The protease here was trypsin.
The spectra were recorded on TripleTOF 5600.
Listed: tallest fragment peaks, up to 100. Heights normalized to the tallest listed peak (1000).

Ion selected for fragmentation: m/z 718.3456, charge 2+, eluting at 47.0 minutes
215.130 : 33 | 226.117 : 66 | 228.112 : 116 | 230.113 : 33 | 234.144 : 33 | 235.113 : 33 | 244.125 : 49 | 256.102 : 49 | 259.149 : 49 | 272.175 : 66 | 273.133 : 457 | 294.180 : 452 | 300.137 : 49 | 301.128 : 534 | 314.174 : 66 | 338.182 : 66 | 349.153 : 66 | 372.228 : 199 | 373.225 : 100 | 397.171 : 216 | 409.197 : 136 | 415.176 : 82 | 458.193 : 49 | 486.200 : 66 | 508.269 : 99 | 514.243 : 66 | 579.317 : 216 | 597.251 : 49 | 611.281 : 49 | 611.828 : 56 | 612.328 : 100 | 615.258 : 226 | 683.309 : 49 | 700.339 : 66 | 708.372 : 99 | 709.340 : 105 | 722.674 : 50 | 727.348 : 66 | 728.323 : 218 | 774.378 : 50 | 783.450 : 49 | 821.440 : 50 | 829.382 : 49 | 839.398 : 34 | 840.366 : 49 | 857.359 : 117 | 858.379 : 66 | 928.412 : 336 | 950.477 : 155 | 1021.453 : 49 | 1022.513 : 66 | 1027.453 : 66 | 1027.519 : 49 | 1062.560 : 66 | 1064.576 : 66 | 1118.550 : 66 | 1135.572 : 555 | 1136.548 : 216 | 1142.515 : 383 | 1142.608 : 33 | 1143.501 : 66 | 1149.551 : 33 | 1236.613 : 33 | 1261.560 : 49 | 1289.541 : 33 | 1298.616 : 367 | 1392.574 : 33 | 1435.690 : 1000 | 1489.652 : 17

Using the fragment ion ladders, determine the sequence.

Precursor: m/z 718.3456; charge: 2+; neutral mass: 1434.677 Da.

Stepping through the y ions from the C-terminus, beginning from water plus a proton (19.018):
y2 294.180: +275.162 = a gap consistent with F + K
y4 508.269: +214.089 = a gap consistent with D + V
y5 579.317: +71.048 = A
y7 821.440: +242.123 = a gap consistent with E + L/I, or K + N
y8 950.477: +129.037 = E
y10 1135.572: +185.095 = a gap consistent with A + N, or G + Q
y11 1298.616: +163.044 = Y
MH+ - last y ion: 137.07 = H

b series, reading in from the N-terminus, initial value a proton (1.007):
b2 301.128: +300.121 = a gap consistent with H + Y, or N + W
b3 415.176: +114.048 = N
b4 486.200: +71.024 = A
b5 615.258: +129.058 = E
b6 728.323: +113.065 = L/I
b8 928.412: +200.089 = a gap consistent with A + E
b10 1142.515: +214.103 = a gap consistent with D + V
Step from the final b ion to the whole peptide (MH+ - H2O): 275.16 = a gap consistent with F + K

Joining the ladders at b 728.323 and y 579.317: 129.05 = E

That gives HYNAELEA(214.103 Da)(275.162 Da); these steps do not settle the rest. Mass does not tell L from I, so L stands for either.

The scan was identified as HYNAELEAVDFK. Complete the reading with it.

214.103: VD, 214.095 by calculation
275.162: FK, 275.163 by calculation
Its calculated mass is 1434.678 Da, and the precursor gives 1434.677.

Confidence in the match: near certain
Fragment annotation: 1135.572 = y10 | 301.128 = b2 | 273.133 = a2 | 294.180 = y2 | 1142.515 = b10 | 1298.616 = y11 | 928.412 = b8 | 615.258 = b5 | 728.323 = b6 | 579.317 = y5 | 950.477 = y8 | 709.340 = p-18^2+ | 508.269 = y4 | 415.176 = b3 | 486.200 = b4 | 1118.550 = y10-17 | 514.243 = b9^2+ | 700.339 = a6 | 821.440 = y7 | 597.251 = b5-18 | 840.366 = b7-17